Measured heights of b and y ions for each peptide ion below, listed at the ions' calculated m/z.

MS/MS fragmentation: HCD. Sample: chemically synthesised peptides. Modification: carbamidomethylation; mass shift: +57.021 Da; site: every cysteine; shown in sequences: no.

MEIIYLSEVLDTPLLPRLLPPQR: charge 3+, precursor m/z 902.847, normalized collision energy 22
• 175.119 <6> <y1>
• 261.090 <45> <b2>
• 374.174 <61> <b3>
• 487.258 <35> <b4>
• 488.806 <17> <y8++>
• 545.348 <4> <y9++>
• 650.322 <31> <b5>
• 700.940 <46> <y12++>
• 758.454 <60> <y13++>
• 763.406 <28> <b6>
• 814.996 <69> <y14++>
• 850.438 <13> <b7>
• 864.530 <58> <y15++>
• 929.051 <38> <y16++>
• 972.568 <100> <y17++>
• 979.480 <13> <b8>
• 1029.109 <65> <y18++>
• 1078.549 <17> <b9>
• 1110.641 <68> <y19++>
• 1167.183 <23> <y20++>
• 1191.633 <6> <b10>
• 1306.660 <5> <b11>
• 1407.708 <3> <b12>

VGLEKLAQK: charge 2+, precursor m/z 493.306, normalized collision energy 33
• 147.113 <27> <y1>
• 157.097 <14> <b2>
• 230.150 <1> <y4++>
• 270.181 <8> <b3>
• 275.171 <6> <y2>
• 294.197 <1> <y5++>
• 346.208 <13> <y3>
• 358.719 <4> <y6++>
• 399.224 <7> <b4>
• 415.261 <27> <y7++>
• 420.253 <1> <b8++>
• 443.771 <100> <y8++>
• 459.293 <16> <y4>
• 527.319 <2> <b5>
• 587.388 <20> <y5>
• 640.403 <5> <b6>
• 711.440 <7> <b7>
• 716.430 <29> <y6>
• 829.514 <10> <y7>
• 839.499 <6> <b8>
• 886.536 <28> <y8>

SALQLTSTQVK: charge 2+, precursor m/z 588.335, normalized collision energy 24
• 147.113 <21> <y1>
• 159.076 <20> <b2>
• 246.181 <6> <y2>
• 272.160 <40> <b3>
• 374.240 <4> <y3>
• 400.219 <31> <b4>
• 452.759 <18> <y8++>
• 475.287 <9> <y4>
• 509.301 <38> <y9++>
• 513.303 <24> <b5>
• 562.320 <41> <y5>
• 663.367 <95> <y6>
• 776.451 <100> <y7>
• 904.510 <45> <y8>
• 1017.594 <10> <y9>